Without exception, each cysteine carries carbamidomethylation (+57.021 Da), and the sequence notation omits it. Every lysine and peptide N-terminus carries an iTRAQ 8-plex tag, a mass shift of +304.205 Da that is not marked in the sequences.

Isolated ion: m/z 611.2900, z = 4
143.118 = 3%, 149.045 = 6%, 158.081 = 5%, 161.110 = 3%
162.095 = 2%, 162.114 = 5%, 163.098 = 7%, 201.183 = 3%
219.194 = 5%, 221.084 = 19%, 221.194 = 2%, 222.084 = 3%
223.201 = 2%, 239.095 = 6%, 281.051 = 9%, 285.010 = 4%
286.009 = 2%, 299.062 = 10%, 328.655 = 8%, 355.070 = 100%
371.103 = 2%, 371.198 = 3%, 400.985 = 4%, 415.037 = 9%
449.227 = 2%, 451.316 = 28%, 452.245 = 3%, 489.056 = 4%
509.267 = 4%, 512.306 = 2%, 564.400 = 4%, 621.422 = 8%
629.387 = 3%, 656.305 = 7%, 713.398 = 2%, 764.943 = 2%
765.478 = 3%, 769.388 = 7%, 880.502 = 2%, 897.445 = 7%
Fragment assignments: [(451.32, "y_1"), (564.40, "y_2"), (621.42, "y_3"), (765.48, "y_5"), (880.50, "y_6"), (452.25, "b_1"), (509.27, "b_2"), (656.31, "b_3"), (769.39, "b_4"), (897.45, "b_5")]
Match: M[+15.9949]GM[+15.9949]IQSSDM[+15.9949]NDDGSGIK (confidence 99%)
PTMs: oxidation on M1, oxidation on M3 and oxidation on M9
Formula: C83[13C]14H164N26[15N]2O38S3
Calculated monoisotopic mass: 2441.1334 Da
Share of listed intensity explained: 24%
Measured neutral mass: 2441.131 Da

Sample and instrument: Organism(s): Phaeodactylum tricornutum. MS instrument: LTQ Orbitrap Velos.